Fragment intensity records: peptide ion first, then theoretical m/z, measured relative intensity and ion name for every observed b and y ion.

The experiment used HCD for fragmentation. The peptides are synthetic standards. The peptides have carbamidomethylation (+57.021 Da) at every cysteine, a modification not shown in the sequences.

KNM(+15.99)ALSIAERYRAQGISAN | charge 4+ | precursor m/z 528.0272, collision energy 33
<peaks>
133.061 | 999 y1
195.594 | 6 b3²⁺
204.098 | 55 y2
231.112 | 5 b4²⁺
243.145 | 24 b2
287.655 | 4 b5²⁺
291.130 | 6 y3
390.181 | 21 b3
423.231 | 4 b8²⁺
461.218 | 51 b4
483.926 | 2 b12³⁺
507.605 | 3 b13³⁺
550.291 | 7 b14³⁺
550.297 | 7 y15³⁺
565.803 | 7 b10²⁺
568.302 | 4 y10²⁺
569.298 | 81 b15³⁺
574.302 | 13 b5
589.294 | 15 y6
606.993 | 123 b16³⁺
636.004 | 448 b17³⁺
659.683 | 355 b18³⁺
661.334 | 14 b6
668.342 | 11 y12²⁺
724.884 | 4 y13²⁺
760.904 | 11 b13²⁺
768.400 | 12 y14²⁺
816.432 | 8 y8
853.444 | 6 b15²⁺
909.986 | 7 b16²⁺
953.502 | 38 b17²⁺
</peaks>

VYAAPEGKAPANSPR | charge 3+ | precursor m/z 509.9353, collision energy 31
<peaks>
175.119 | 34 y1
263.139 | 286 b2
272.172 | 14 y2
321.172 | 38 y6²⁺
334.176 | 235 b3
359.204 | 15 y3
405.213 | 31 b4
449.249 | 90 y9²⁺
473.247 | 14 y4
513.770 | 32 y10²⁺
544.284 | 33 y5
562.296 | 999 y11²⁺
597.815 | 262 y12²⁺
633.333 | 515 y13²⁺
641.337 | 278 y6
688.330 | 16 b7
712.374 | 180 y7
714.865 | 184 y14²⁺
840.469 | 14 y8
897.490 | 88 y9
1026.533 | 15 y10
1123.585 | 23 y11
</peaks>

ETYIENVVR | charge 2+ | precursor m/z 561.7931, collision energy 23
<peaks>
175.119 | 96 y1
231.098 | 116 b2
274.187 | 120 y2
365.216 | 73 y6²⁺
373.256 | 68 y3
394.161 | 90 b3
446.748 | 199 y7²⁺
487.299 | 308 y4
497.272 | 35 y8²⁺
507.245 | 35 b4
616.341 | 999 y5
636.288 | 13 b5
729.425 | 396 y6
849.399 | 13 b7
892.489 | 333 y7
948.467 | 4 b8
993.536 | 10 y8
</peaks>

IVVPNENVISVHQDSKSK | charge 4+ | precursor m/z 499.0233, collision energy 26
<peaks>
147.113 | 32 y1
213.160 | 366 b2
225.140 | 12 y4²⁺
234.145 | 41 y2
312.228 | 132 b3
339.177 | 4 y9³⁺
376.872 | 43 y10³⁺
409.281 | 21 b4
409.895 | 11 y11³⁺
415.212 | 155 y7²⁺
449.272 | 41 y4
464.746 | 78 y8²⁺
508.262 | 685 y9²⁺
523.324 | 40 b5
561.288 | 411 y15³⁺
564.299 | 35 y5
564.804 | 999 y10²⁺
594.311 | 210 y16³⁺
614.338 | 197 y11²⁺
652.366 | 75 b6
671.360 | 168 y12²⁺
692.357 | 69 y6
735.881 | 36 y13²⁺
766.409 | 155 b7
792.902 | 35 y14²⁺
829.416 | 62 y7
841.429 | 48 y15²⁺
865.478 | 36 b8
928.485 | 10 y8
1015.517 | 30 y9
</peaks>

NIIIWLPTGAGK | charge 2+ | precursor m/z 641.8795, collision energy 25
<peaks>
147.113 | 17 y1
204.134 | 32 y2
228.134 | 999 b2
275.171 | 7 y3
332.193 | 20 y4
341.218 | 965 b3
415.232 | 28 y8²⁺
433.241 | 9 y5
454.302 | 265 b4
471.774 | 27 y9²⁺
528.316 | 62 y10²⁺
530.293 | 543 y6
584.858 | 5 y11²⁺
640.382 | 113 b5
643.377 | 339 y7
753.466 | 52 b6
829.457 | 913 y8
850.519 | 2 b7
942.541 | 805 y9
1055.625 | 657 y10
1079.625 | 5 b10
</peaks>

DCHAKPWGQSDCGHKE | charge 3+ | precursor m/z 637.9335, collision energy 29
<peaks>
148.060 | 548 y1
276.065 | 226 b2
276.155 | 558 y2
413.124 | 486 b3
448.198 | 213 b7²⁺
470.236 | 161 y4
484.161 | 253 b4
612.256 | 325 b5
630.266 | 333 y5
641.767 | 293 b11²⁺
650.772 | 771 y11²⁺
714.820 | 447 y12²⁺
750.338 | 850 y13²⁺
818.868 | 999 y14²⁺
832.325 | 525 y7
960.384 | 201 y8
1017.405 | 445 y9
</peaks>

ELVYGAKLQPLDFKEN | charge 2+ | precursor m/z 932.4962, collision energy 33
<peaks>
133.061 | 23 y1
243.134 | 999 b2
262.103 | 40 y2
342.202 | 374 b3
390.198 | 377 y3
505.266 | 38 b4
537.267 | 256 y4
562.287 | 43 b5
616.338 | 36 y10²⁺
633.324 | 131 b6
652.294 | 105 y5
680.367 | 34 y12²⁺
761.419 | 65 b7
761.899 | 87 y13²⁺
765.378 | 24 y6
801.948 | 15 b14²⁺
811.433 | 43 y14²⁺
862.430 | 530 y7
866.469 | 128 b15²⁺
867.975 | 13 y15²⁺
874.503 | 224 b8
990.489 | 26 y8
1002.562 | 308 b9
1099.615 | 40 b10
1103.573 | 73 y9
1212.699 | 38 b11
1231.668 | 68 y10
1302.705 | 39 y11
1327.726 | 138 b12
1359.727 | 150 y12
1474.794 | 45 b13
1522.790 | 111 y13
1602.889 | 12 b14
1621.858 | 22 y14
</peaks>

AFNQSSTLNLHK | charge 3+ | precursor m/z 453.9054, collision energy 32
<peaks>
147.113 | 291 y1
219.113 | 575 b2
256.153 | 18 y4²⁺
284.172 | 728 y2
312.695 | 65 y5²⁺
333.156 | 79 b3
363.219 | 113 y6²⁺
397.256 | 276 y3
406.735 | 147 y7²⁺
450.251 | 161 y8²⁺
461.214 | 31 b4
511.299 | 692 y4
514.280 | 78 y9²⁺
548.246 | 32 b5
571.302 | 190 y10²⁺
624.383 | 547 y5
644.836 | 19 y11²⁺
725.430 | 504 y6
812.462 | 680 y7
899.495 | 999 y8
1027.553 | 48 y9
</peaks>

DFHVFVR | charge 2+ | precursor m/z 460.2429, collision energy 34
<peaks>
175.119 | 203 y1
263.103 | 13 b2
274.187 | 52 y2
329.195 | 999 y5²⁺
400.162 | 305 b3
402.729 | 130 y6²⁺
421.256 | 506 y3
499.230 | 43 b4
520.324 | 714 y4
646.298 | 17 b5
657.383 | 240 y5
745.367 | 5 b6
804.452 | 3 y6
</peaks>

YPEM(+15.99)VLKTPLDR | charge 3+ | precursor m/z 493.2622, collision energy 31
<peaks>
175.119 | 284 y1
250.645 | 288 y4²⁺
261.123 | 67 b2
290.146 | 44 y2
301.169 | 95 y5²⁺
365.216 | 35 y6²⁺
390.166 | 36 b3
403.230 | 107 y3
489.752 | 38 b8²⁺
500.283 | 735 y4
537.201 | 22 b4
544.810 | 121 y9²⁺
601.330 | 373 y5
609.332 | 198 y10²⁺
636.270 | 53 b5
652.334 | 21 b11²⁺
657.858 | 999 y11²⁺
729.425 | 192 y6
749.354 | 76 b6
842.509 | 100 y7
877.449 | 36 b7
941.578 | 41 y8
1088.613 | 21 y9
</peaks>

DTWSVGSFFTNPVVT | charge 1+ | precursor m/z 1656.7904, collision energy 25
<peaks>
415.255 | 276 y4
529.298 | 389 y5
880.384 | 361 b8
1027.452 | 370 b9
1068.536 | 579 y10
1242.543 | 999 b11
1438.664 | 505 b13
1537.732 | 843 b14
</peaks>

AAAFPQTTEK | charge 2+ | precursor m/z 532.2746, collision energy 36
<peaks>
143.081 | 462 b2
147.113 | 93 y1
214.119 | 415 b3
276.155 | 24 y2
352.185 | 240 y6²⁺
377.203 | 79 y3
425.719 | 51 y7²⁺
478.251 | 215 y4
606.309 | 81 y5
703.362 | 999 y6
850.430 | 139 y7
921.468 | 119 y8
992.505 | 11 y9
</peaks>

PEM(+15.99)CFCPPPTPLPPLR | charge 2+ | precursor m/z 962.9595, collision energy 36
<peaks>
175.119 | 55 y1
227.103 | 147 b2
374.138 | 223 b3
385.256 | 16 y3
482.309 | 263 y4
494.303 | 59 y9²⁺
534.169 | 76 b4
542.829 | 13 y10²⁺
681.237 | 45 b5
692.445 | 148 y6
793.493 | 13 y7
841.268 | 23 b6
890.546 | 125 y8
938.320 | 12 b7
987.599 | 277 y9
1084.651 | 999 y10
1244.682 | 237 y11
1391.750 | 62 y12
1551.781 | 33 y13
</peaks>

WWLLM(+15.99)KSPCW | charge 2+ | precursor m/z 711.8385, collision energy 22
<peaks>
205.097 | 181 y1
365.128 | 123 y2
373.166 | 889 b2
462.181 | 544 y3
469.217 | 81 y7²⁺
486.250 | 380 b3
525.759 | 80 y8²⁺
549.213 | 130 y4
599.334 | 125 b4
609.794 | 443 b9²⁺
618.799 | 201 y9²⁺
677.308 | 252 y5
746.369 | 85 b5
824.343 | 430 y6
874.464 | 92 b6
937.427 | 583 y7
961.496 | 395 b7
1050.511 | 999 y8
1058.549 | 55 b8
1218.580 | 87 b9
1236.590 | 59 y9
</peaks>